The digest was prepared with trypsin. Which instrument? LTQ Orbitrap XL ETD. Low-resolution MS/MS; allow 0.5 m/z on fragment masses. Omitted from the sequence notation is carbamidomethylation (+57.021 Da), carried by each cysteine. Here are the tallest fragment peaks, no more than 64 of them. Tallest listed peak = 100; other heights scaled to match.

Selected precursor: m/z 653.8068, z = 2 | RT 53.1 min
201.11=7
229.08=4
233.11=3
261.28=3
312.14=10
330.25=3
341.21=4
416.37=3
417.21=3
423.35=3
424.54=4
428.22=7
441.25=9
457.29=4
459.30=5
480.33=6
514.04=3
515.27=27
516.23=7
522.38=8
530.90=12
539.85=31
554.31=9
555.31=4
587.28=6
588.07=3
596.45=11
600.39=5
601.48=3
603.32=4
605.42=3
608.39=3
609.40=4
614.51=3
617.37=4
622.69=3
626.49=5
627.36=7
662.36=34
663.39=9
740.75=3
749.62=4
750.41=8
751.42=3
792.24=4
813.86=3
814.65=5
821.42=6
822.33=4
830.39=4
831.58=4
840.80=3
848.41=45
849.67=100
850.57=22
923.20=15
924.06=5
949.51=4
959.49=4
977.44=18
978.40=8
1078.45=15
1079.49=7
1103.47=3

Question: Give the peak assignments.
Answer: [(341.21, "y3 +HGK"), (428.22, "y4 +S"), (515.27, "y5 +S"), (662.36, "y6 +F"), (848.41, "y7 +W"), (977.44, "y8 +E"), (1078.45, "y9 +T"), (539.85, "y9++"), (596.45, "y10++ +L"), (229.08, "b2 +DL"), (330.25, "b3 +T"), (459.30, "b4 +E"), (1103.47, "b9"), (830.39, "y7-H2O"), (959.49, "y8-H2O"), (530.90, "y9-H2O++"), (312.14, "b3-H2O"), (441.25, "b4-H2O"), (627.36, "b5-H2O"), (201.11, "a2"), (516.23, "y5 iso1"), (663.39, "y6 iso1"), (978.40, "y8 iso1"), (1079.49, "y9 iso1")]

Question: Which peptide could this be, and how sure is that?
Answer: DLTEWFSSHGK (0.99)

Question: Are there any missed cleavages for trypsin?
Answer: None were missed.

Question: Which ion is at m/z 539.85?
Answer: It is y9++ at m/z 539.85: the last 9 residues (TEWFSSHGK), charge 2+.

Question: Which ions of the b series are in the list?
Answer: b2, b3, b4 and b9.

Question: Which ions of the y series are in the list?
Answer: y3, y4, y5, y6, y7, y8, y9 and y10.